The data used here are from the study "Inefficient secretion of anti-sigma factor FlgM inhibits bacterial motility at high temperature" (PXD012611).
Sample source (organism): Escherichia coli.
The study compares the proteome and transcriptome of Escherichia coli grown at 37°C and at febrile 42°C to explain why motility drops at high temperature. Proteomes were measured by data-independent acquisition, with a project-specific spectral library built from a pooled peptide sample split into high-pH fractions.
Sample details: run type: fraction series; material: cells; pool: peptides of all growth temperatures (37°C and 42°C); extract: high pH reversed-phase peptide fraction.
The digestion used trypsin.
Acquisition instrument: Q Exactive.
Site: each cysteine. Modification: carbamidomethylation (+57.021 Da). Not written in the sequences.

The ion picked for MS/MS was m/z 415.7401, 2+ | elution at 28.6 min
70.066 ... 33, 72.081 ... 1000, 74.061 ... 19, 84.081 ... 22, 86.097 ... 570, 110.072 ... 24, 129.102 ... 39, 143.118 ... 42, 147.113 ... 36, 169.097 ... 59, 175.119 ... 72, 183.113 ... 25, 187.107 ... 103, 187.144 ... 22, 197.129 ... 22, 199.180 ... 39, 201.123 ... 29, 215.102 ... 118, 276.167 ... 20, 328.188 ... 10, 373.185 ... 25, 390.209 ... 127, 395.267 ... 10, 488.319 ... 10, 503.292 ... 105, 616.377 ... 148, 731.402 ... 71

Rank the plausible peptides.
  VDLINTR (99%)

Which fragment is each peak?
72.081 (immonium V); 74.061 (immonium T); 86.097 (immonium L/I); 175.119 (y1); 187.107 (a2); 215.102 (b2); 276.167 (y2); 328.188 (b3); 373.185 (y3-NH3); 390.209 (y3); 503.292 (y4); 616.377 (y5); 731.402 (y6)

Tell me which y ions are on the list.
y1, y2, y3, y4, y5 and y6.

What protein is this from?
Soluble pyridine nucleotide transhydrogenase (sthA, Q8X727), residues 202 to 208.

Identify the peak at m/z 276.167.
At m/z 276.167: y2, corresponding to the last 2 residues (TR), charge 1+.